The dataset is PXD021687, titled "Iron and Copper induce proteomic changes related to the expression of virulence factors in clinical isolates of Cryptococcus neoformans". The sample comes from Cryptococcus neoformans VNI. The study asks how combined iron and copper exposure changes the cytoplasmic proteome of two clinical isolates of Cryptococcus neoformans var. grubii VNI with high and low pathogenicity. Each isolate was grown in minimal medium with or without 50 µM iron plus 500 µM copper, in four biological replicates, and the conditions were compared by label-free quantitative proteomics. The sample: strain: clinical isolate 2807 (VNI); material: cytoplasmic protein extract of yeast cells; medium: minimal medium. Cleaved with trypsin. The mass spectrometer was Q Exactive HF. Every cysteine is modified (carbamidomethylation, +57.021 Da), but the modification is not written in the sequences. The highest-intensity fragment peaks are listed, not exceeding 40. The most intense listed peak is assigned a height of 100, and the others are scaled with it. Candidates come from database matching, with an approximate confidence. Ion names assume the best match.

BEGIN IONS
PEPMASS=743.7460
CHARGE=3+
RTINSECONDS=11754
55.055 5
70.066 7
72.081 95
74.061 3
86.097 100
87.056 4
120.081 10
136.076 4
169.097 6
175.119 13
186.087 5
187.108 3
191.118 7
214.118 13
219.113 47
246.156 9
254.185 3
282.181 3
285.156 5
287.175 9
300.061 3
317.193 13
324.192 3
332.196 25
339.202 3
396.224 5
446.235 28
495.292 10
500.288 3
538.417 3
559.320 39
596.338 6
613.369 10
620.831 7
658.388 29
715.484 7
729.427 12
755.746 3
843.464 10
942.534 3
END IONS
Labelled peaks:
mz,ion
86.10,imm. L/I
72.08,imm. V
219.11,b2
559.32,y5
658.39,y6
446.24,y4
332.20,b3
175.12,y1
214.12,internal NV
317.19,y3
729.43,y7
843.46,y8
613.37,b6
120.08,imm. F
495.29,internal PAINV
246.16,y2
70.07,imm. P
191.12,a2
169.10,internal PA
596.34,internal PAINVT
285.16,internal VNA
396.22,internal PAIN
186.09,internal NA
87.06,imm. N
74.06,imm. T
282.18,internal AIP
187.11,internal SV
942.53,y9
500.29,b5
Interpretation: FAIPAINVTSSSVVNAVLEAAR 99%
Mods: none; Monoisotopic mass: 2228.2165 Da; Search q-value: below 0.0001; Protein's organism: Cryptococcus neoformans; Measured neutral mass: 2228.216 Da; Residues the ladder does not order: F1-A2, P4-A5, N7-V13